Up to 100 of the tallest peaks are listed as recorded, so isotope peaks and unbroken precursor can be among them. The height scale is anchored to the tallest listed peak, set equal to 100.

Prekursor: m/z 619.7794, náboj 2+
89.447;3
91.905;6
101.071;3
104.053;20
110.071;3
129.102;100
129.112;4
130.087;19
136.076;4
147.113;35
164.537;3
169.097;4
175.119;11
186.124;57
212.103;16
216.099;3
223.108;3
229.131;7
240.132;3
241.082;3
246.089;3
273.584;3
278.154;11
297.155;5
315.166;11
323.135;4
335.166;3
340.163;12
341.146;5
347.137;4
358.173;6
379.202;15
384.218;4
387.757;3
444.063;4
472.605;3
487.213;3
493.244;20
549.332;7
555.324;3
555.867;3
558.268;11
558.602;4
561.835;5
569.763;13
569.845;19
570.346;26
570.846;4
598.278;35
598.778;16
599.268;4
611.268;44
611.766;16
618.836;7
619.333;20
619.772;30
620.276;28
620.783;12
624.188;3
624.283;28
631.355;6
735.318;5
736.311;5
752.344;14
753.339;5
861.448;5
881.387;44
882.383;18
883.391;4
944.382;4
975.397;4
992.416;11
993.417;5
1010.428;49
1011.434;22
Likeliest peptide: [Carbamyl]-GKEEQMNTMK
Match confidence: firm
Modified residues: carbamylation on the N-terminus; Molecular formula: C48H83N15O19S2; Protein match: Kinectin (KTN1, Q86UP2); Precursor neutral mass: 1237.544 Da; Order not shown by the fragments: none
Fragment matches: immonium Q (101.07), immonium M (104.05), y1-H2O (129.10), y1-NH3 (130.09), y1 (147.11), b2-NH3 (212.10), int NT (216.10), b2 (229.13), int MN (246.09), y2 (278.15), b3-H2O (340.16), b3-NH3 (341.15), int MNT (347.14), b3 (358.17), y3 (379.20), b4 (487.21), y4 (493.24), y9^2+ (569.76), precursor-NH3^2+ (611.27), precursor-NH3^2+ M+1 (611.77), y5 (624.28), y6-NH3 (735.32), y6 (752.34), y7 (881.39), y7 M+1 (882.38), y7 M+2 (883.39), b8-NH3 (944.38), y8-H2O (992.42), y8-H2O M+1 (993.42), y8 (1010.43), y8 M+1 (1011.43)

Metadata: Species of origin: Homo sapiens. The sample: strain: U2OS; treatment: hydroxyurea; time: 24 h; extract: His10-SUMO-2 conjugate purification (denaturing). Proteolysis was carried out with trypsin. For these spectra the fragmentation method was HCD.